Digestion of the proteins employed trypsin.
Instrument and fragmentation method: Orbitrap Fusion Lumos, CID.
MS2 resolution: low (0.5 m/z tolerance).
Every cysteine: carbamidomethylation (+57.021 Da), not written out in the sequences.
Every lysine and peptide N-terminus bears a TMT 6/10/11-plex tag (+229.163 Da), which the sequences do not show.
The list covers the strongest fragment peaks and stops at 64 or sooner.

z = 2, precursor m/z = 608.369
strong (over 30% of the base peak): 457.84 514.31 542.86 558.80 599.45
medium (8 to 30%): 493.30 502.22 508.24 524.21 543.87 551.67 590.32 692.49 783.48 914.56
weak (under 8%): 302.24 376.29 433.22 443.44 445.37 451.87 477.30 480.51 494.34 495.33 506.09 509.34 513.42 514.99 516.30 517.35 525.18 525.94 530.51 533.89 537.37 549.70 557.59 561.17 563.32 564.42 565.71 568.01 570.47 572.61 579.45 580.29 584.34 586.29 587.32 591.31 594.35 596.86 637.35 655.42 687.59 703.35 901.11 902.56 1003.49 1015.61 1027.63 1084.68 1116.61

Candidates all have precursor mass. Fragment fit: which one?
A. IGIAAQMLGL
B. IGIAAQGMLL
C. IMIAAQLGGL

A fits best.

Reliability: 99%
Explained peaks:
- y3, 302.24
- y4, 433.22
- b3-H2O, 495.33
- b3, 513.42
- b4, 584.34
- p-H2O(2+), 599.45
- b5-H2O, 637.35
- b5, 655.42
- y7, 703.35
- b6, 783.48
- b7, 914.56
- b8, 1027.63
- b9, 1084.68